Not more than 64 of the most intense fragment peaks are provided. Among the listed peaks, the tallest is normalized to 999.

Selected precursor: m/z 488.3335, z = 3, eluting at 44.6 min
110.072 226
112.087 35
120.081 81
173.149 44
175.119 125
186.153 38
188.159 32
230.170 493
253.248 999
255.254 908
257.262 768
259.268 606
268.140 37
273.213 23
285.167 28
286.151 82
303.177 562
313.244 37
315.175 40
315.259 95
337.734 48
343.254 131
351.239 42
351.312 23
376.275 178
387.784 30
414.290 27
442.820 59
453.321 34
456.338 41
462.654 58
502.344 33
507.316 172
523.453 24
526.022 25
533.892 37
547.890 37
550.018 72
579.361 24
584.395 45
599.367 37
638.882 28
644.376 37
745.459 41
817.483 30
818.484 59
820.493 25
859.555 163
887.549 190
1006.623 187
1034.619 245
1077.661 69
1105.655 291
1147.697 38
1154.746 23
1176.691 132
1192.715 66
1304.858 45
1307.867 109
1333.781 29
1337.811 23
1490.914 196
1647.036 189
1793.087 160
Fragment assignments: 112.087 is R-NH3 immonium | 175.119 is y1 | 230.170 is cleaved tag | 273.213 is a1 | 414.290 is b2 | 442.820 is b4^2 | 547.890 is b6^2 | 579.361 is y5
Match: [+229.1629]-AIIK[+229.1629]PLPPR - highly likely, 85%; alternatively [+229.1629]-IAIK[+229.1629]PLPPR - less likely, 5%
Mods: a TMT 6/10/11-plex tag on the N-terminus and a TMT 6/10/11-plex tag on K4 | Bonds covered: 4 of 8 | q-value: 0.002 | Neutral mass: 1461.979 Da | Order taken from the database: A1-I2, I3-K4, P5-L6

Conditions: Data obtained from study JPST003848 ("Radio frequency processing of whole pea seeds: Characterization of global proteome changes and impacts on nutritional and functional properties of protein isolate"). The sample material stems from Lathyrus oleraceus subsp. oleraceus. Sample details: material: seed protein isolate. Enzyme used for proteolysis: trypsin. Which instrument? Q Exactive.